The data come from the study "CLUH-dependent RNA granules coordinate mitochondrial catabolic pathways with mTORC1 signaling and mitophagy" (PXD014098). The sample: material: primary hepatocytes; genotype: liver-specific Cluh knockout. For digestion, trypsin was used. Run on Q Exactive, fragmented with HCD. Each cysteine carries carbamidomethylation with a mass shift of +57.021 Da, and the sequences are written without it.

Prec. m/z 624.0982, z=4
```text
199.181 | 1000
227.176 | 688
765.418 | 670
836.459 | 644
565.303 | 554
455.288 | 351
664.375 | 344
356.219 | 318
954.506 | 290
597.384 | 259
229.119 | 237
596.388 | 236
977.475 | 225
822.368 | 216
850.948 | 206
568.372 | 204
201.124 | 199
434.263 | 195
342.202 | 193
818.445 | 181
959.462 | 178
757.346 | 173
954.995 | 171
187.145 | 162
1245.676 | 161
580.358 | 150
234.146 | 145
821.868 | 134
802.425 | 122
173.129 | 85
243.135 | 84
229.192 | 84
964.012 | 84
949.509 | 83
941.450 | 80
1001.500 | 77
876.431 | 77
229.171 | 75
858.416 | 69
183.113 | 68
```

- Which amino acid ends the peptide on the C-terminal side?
  Lysine, i.e. K.

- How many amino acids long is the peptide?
  The peptide has 23 residues.

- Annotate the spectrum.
  234.146 is y2, 434.263 is y4, 565.303 is y5, 664.375 is y6, 765.418 is y7, 836.459 is y8, 227.176 is b2, 356.219 is b3, 455.288 is b4, 568.372 is b5, 818.445 is y8-18, 954.506 is y18-18^2, 954.995 is y18-17^2, 199.181 is a2, 173.129 is int. TV-28, 183.113 is int. TV-18, 201.124 is int. TV, 229.119 is int. EV, 243.135 is int. LE, 342.202 is int. LEV

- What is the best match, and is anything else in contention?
  LLEVIPSRYSSPTTIATVMSLSK - confident, 99%